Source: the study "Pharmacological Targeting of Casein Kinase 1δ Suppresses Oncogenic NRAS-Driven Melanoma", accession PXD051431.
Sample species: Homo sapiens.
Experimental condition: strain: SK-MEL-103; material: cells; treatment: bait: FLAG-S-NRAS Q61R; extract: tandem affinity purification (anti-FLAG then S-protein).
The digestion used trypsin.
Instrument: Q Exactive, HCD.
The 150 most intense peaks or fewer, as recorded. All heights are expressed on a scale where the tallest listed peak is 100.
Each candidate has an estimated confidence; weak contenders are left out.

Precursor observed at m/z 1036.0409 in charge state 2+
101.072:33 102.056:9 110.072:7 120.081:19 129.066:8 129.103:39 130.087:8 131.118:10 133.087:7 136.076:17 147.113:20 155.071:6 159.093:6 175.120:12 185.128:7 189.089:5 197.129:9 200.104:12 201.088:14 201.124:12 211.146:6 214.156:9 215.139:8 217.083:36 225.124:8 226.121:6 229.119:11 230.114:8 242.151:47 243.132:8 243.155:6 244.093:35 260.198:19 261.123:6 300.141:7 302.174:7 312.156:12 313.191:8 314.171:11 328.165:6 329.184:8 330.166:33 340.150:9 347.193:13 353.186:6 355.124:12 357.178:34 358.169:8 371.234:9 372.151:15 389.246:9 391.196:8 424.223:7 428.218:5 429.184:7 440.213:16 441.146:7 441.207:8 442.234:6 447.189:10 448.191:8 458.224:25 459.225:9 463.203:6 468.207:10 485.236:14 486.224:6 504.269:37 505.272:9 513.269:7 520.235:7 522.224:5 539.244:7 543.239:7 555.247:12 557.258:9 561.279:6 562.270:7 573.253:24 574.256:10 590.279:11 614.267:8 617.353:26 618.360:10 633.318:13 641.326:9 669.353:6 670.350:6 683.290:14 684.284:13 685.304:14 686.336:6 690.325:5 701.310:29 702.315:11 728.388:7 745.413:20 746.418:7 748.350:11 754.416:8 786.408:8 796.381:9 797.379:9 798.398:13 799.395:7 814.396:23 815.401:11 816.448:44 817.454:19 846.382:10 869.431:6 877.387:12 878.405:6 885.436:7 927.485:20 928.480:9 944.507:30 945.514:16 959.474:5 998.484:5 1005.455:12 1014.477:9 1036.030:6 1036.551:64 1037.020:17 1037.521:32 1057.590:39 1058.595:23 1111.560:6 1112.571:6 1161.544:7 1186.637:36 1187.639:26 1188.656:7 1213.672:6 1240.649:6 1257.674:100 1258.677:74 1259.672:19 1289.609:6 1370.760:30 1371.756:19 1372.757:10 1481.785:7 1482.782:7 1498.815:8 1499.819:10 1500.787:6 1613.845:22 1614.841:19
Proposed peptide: TDLQDQIAELQAQIDELK
Confidence: almost certain, 99%
Runners-up: nothing close
Formula: C88H147N23O34 | Calculated mass: 2070.0481 Da | Matched intensity: 68% | Cleavages seen: 15 of 17 | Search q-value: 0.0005 | Source protein: Myosin-10 (MYH10, P35580) | Position in protein: 1065-1082 | Protein's organism: Homo sapiens | Measured neutral mass: 2070.067 Da | Residues the ladder does not order: T1-D2, D15-E16
Annotated peaks:
- Q immonium, 101.072
- E immonium, 102.056
- y1-H2O, 129.103
- y1-NH3, 130.087
- y1, 147.113
- IA internal, 185.128
- a2, 189.089
- QA internal, 200.104
- AE internal, 201.088
- DL-CO internal, 201.124
- LQ-CO internal, 214.156
- EL-CO internal, 215.139
- b2, 217.083
- EL-H2O internal, 225.124
- DL internal, 229.119
- LQ internal, 242.151
- EL internal, 243.132
- LQ internal M+1, 243.155
- QD internal, 244.093
- y2, 260.198
- a3, 302.174
- b3-H2O, 312.156
- QIA internal, 313.191
- IAE internal, 314.171
- QAQ internal, 328.165
- b3, 330.166
- DLQ internal, 357.178
- y3-H2O, 371.234
- QDQ internal, 372.151
- DQIA internal, 428.218
- b4-H2O, 440.213
- QIAE internal, 442.234
- b4, 458.224
- b4 M+1, 459.225
- LQDQ internal, 485.236
- QIDE internal, 486.224
- y4, 504.269
- y4 M+1, 505.272
- b5-H2O, 555.247
- b5, 573.253
- b5 M+1, 574.256
- y5, 617.353
- y5 M+1, 618.360
- b6-NH3, 684.284
- b6, 701.310
- b6 M+1, 702.315
- y6-NH3, 728.388
- y6, 745.413
- y6 M+1, 746.418
- b7-H2O, 796.381
- b7-H2O M+1, 797.379
- b7, 814.396
- b7 M+1, 815.401
- y7, 816.448
- y7 M+1, 817.454
- b8, 885.436
- y8-NH3, 927.485
- y8, 944.507
- y8 M+1, 945.514
- b9, 1014.477
- precursor++, 1036.030
- y9, 1057.590
- y9 M+1, 1058.595
- y10, 1186.637
- y10 M+1, 1187.639
- y11-NH3, 1240.649
- y11, 1257.674
- y11 M+1, 1258.677
- y11 M+2, 1259.672
- y12, 1370.760
- y12 M+1, 1371.756
- y12 M+2, 1372.757
- y13-NH3, 1481.785
- y13-NH3 M+1, 1482.782
- y13, 1498.815
- y13 M+1, 1499.819
- y14, 1613.845
- y14 M+1, 1614.841